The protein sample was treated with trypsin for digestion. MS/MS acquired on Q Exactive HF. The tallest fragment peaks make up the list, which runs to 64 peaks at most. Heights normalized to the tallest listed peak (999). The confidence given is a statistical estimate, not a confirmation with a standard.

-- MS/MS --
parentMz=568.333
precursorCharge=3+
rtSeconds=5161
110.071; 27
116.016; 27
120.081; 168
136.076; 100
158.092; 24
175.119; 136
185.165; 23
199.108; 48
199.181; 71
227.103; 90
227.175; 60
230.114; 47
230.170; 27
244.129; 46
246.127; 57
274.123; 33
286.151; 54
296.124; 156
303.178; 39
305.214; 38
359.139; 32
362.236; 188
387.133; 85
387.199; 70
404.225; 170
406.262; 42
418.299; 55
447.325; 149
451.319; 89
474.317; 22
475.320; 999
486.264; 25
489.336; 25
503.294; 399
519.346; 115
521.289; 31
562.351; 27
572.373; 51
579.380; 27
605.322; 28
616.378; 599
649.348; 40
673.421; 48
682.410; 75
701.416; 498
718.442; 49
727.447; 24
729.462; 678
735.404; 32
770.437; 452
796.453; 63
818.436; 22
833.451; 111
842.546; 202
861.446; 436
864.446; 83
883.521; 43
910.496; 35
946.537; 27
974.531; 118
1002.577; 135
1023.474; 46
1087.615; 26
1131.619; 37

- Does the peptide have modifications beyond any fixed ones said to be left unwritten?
  Yes, the peptide is modified: a TMTpro tag on the N-terminus and carbamidomethylation on C5.

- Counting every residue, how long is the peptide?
  Number of residues: 12.

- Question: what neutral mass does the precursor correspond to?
  1701.977 Da, calculated as (m/z − 1.00728) × 3.

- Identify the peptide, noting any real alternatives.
  * [+304.2071]-GIPEC[+57.0215]ILLVTQR | 0.99

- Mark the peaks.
  y1-NH3 = 158.092; y1 = 175.119; int. PE-CO = 199.108; int. IL-CO = 199.181; int. PE = 227.103; int. IL = 227.175; int. TQ = 230.114; int. C[+57.0215]I-CO = 246.127; int. C[+57.0215]I = 274.123; y2-NH3 = 286.151; y2 = 303.178; cleaved tag = 305.214; b1 = 362.236; int. PEC[+57.0215] = 387.133; y3-NH3 = 387.199; y3 = 404.225; a2 = 447.325; b2 = 475.320; y4-NH3 = 486.264; y4 = 503.294; b3 = 572.373; y5 = 616.378; a4 = 673.421; b4 = 701.416; y6 = 729.462; a5 = 833.451; y7 = 842.546; b5 = 861.446; a6 = 946.537; b6 = 974.531; y8 = 1002.577; b7 = 1087.615; y9 = 1131.619

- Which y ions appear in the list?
  y1, y2, y3, y4, y5, y6, y7, y8 and y9.

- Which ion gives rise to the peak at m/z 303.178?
  What appears at m/z 303.178 is y2, namely the last 2 residues (QR), charge 1+.